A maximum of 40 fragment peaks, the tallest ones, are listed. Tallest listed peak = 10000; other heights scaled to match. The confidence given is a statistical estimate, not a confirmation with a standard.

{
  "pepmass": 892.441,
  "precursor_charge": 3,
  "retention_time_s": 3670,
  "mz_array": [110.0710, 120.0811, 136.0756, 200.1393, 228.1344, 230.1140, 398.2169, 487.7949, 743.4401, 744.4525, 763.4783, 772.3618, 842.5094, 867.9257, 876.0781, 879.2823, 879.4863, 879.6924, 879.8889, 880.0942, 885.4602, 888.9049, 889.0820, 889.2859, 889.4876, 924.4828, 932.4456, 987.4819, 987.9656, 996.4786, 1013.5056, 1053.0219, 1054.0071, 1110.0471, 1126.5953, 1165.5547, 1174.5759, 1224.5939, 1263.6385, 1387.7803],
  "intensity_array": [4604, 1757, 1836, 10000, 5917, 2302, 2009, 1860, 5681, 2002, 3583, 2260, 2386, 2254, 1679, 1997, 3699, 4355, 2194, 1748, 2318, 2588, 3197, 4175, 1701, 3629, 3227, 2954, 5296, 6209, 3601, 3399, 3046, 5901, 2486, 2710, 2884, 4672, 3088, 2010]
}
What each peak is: imm H = 110.0710; imm F = 120.0811; imm Y = 136.0756; a2 = 200.1393; b2 = 228.1344; int TQ = 230.1140; y6 = 772.3618; y14 2+ = 867.9257; y15 2+ = 932.4456; y16-H2O 2+ = 987.4819; y16-NH3 2+ = 987.9656; y16 2+ = 996.4786; y8 = 1013.5056; y17 2+ = 1053.0219; y18 2+ = 1110.0471; y9 = 1126.5953; y19-NH3 2+ = 1165.5547; y20 2+ = 1224.5939; y10 = 1263.6385
Plausible peptides:
  NLTQNIQEDDLQHLQLFTEYGR: 0.99
Modifications: none
Theoretical neutral mass: 2674.2987 Da
Explained intensity: 56%
Cleavages seen: 10 of 21
Observed mass: 2674.301 Da

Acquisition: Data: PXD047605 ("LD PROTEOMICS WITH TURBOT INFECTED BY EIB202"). The specimen is from Scophthalmus maximus. Experimental condition: material: liver lipid droplets; time: 48 hours post-injection; treatment: PBS injection (control). The proteins were cleaved with trypsin. Acquisition: HCD on Q Exactive HF.